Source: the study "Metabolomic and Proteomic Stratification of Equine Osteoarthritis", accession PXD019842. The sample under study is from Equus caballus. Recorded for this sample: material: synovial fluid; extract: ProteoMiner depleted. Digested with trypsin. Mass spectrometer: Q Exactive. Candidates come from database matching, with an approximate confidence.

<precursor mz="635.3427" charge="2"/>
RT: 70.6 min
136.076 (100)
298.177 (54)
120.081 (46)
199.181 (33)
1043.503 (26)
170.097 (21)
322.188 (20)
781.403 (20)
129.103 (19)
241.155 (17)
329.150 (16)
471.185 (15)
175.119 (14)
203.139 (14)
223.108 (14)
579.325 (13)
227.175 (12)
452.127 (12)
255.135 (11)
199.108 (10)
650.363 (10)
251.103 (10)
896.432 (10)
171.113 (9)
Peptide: LLFDMAGVTFR
Match confidence: 0.99
Could also be: -
Elemental formula: C59H92N14O15S
Share of listed intensity explained: 39%
Bonds covered: 7 of 10
From protein: Deoxycytidylate deaminase (DCTD, A0A9L0R4B8)
Order not fixed by the main ion series: G7-T9
Peak annotations: 175.12 = y(1), 322.19 = y(2), 579.33 = y(5), 650.36 = y(6), 781.40 = y(7), 896.43 = y(8), 1043.50 = y(9), 227.18 = b(2), 199.18 = a(2), 120.08 = immonium F